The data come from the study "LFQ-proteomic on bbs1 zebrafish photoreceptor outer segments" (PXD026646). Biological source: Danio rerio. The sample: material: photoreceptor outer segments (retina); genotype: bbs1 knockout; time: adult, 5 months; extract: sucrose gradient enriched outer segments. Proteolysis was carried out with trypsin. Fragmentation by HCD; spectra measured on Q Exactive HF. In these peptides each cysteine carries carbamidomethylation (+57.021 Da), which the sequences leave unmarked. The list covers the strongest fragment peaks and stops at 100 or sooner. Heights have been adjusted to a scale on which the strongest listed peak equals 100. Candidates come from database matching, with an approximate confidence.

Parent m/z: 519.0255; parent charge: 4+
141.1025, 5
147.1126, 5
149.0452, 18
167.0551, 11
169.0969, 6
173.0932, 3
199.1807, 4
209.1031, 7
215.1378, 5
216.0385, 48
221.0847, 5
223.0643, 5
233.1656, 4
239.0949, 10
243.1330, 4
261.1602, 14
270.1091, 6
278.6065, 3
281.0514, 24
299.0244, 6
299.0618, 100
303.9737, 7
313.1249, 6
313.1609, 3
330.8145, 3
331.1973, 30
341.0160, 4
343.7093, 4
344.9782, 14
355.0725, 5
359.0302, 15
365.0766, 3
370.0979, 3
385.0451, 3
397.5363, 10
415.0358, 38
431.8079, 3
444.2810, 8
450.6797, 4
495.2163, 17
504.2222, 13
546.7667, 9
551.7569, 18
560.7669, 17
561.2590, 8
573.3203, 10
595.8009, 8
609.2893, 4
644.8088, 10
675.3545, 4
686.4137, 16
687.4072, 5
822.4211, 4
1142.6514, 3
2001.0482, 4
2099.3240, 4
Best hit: HAIDAHM(ox)QSIPAVLEIPSK
Certainty: near certain, 99%
Modified residues: oxidation on M7; Explained intensity: 26%; Bond coverage: 10 of 18; Protein's organism: Danio rerio; Measured neutral mass: 2072.073 Da; Residues the ladder does not order: H1-A2, I3-S9, P17-S18
Matched peaks: 147.11 = y1, 209.10 = b2, 331.20 = y3, 343.71 = y6++, 444.28 = y4, 495.22 = b9-H2O++, 504.22 = b9++, 551.76 = b10-H2O++, 560.77 = b10++, 573.32 = y5, 609.29 = b11++, 644.81 = b12++, 686.41 = y6